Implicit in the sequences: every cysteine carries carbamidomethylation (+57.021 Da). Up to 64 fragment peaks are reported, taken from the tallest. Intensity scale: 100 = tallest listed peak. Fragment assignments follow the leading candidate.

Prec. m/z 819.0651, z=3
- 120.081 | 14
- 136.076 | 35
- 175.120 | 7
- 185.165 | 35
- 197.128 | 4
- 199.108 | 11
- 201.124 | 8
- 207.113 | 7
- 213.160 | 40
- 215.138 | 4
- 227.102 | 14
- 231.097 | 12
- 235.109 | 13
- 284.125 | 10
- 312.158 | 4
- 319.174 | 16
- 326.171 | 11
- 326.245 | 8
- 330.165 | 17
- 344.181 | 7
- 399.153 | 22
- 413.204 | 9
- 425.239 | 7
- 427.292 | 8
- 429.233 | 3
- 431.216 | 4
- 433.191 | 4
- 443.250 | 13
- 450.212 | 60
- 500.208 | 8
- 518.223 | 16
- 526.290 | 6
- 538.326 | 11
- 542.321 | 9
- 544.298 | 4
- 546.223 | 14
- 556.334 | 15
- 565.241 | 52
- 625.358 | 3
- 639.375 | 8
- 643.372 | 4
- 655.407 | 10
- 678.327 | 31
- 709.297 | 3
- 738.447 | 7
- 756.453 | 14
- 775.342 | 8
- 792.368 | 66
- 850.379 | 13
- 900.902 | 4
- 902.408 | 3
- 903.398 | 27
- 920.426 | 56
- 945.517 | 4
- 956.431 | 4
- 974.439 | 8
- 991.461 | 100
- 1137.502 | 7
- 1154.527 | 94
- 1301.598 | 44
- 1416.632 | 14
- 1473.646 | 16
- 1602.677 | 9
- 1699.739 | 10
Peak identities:
mz,ion
120.081,imm F
136.076,imm Y
175.120,y1
185.165,a2
197.128,internal IT-H2O
199.108,internal TP
201.124,internal VT
207.113,internal YA-CO
213.160,b2
215.138,internal IT
227.102,internal PE
231.097,internal TE
235.109,internal YA
284.125,internal PEG
312.158,internal TEV-H2O
319.174,y3
326.171,internal ITE-H2O
326.245,b3
330.165,internal TEV
344.181,internal ITE
399.153,internal PEGN[+0.9840]
427.292,b4
431.216,internal TEVT
433.191,y4-NH3
443.250,internal ITEV
450.212,y4
538.326,b5-H2O
546.223,internal PEGN[+0.9840]F
556.334,b5
565.241,y5
655.407,b6
678.327,y6
738.447,b7-H2O
756.453,b7
775.342,y7-NH3
792.368,y7
850.379,y15²⁺
900.902,y16²⁺
902.408,y8-H2O
903.398,y8-NH3
920.426,y8
974.439,y9-NH3
991.461,y9
1137.502,y10-NH3
1154.527,y10
1301.598,y11
1416.632,y12
1473.646,y13
1602.677,y14
1699.739,y15
Possible sequences: {"VIITEVTPEGN[+0.9840]FYAQNIDMGSR": "confident"}
PTMs: deamidation on N11 | Calculated mass: 2454.1737 Da | Precursor error: -0.1 ppm | Matched intensity: 92% | Backbone bonds with an ion: 19 of 21 | From protein: Staphylococcal nuclease domain-containing protein 1 (LOC113498757, A0A7E5W287) | Position in protein: 672-693 | Neutral mass: 2454.173 Da

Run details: Species listed for the study: Spodoptera frugiperda and Trichoplusia ni. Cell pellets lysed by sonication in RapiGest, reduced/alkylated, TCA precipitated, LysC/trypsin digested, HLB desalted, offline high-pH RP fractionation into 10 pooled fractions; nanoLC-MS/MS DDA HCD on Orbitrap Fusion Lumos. Conditions of this sample: strain: High Five; material: cells; extract: tryptic peptides, high pH reversed-phase prefractionated; method: MaxQuant Andromeda peak list, HCD FTMS. Proteins were cut into peptides with trypsin. Charge deconvolution was applied to those fragments whose charge was readable.